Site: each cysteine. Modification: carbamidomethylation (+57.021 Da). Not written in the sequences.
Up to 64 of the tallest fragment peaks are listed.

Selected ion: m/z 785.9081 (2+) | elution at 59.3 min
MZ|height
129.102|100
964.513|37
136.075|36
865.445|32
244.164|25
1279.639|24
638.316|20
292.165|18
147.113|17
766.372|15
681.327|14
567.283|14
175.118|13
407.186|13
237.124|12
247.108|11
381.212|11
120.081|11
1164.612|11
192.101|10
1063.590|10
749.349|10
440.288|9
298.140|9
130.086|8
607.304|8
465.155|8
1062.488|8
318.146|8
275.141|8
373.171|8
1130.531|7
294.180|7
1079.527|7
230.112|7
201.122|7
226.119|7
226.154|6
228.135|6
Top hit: YKDTVVVQAGESFK - 99%
Calculated mass: 1569.8039 Da; Precursor error: -1.4 ppm; Cleavages seen: 11 of 13; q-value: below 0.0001; Protein's organism: Rattus norvegicus; Neutral mass: 1569.802 Da; Stretches of unproven order: Y1-K2, G10-E11
Fragment ions:
  129.102 y1-H2O
  964.513 y9
  136.075 Imm-Y
  865.445 y8
  1279.639 y12
  638.316 y6
  292.165 b2
  147.113 y1
  766.372 y7
  567.283 y5
  407.186 b3
  381.212 y3
  120.081 Imm-F
  1164.612 y11
  1063.590 y10
  749.349 y7-NH3
  130.086 y1-NH3
  607.304 b5
  275.141 b2-NH3
  294.180 y2
  201.122 int TV
  228.135 int VQ

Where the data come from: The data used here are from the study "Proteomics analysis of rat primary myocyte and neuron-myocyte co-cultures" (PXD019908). organism=Rattus norvegicus. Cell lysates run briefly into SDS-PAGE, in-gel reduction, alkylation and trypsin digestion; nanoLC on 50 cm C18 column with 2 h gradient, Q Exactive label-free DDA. Proteolysis: trypsin. Instrument = Q Exactive.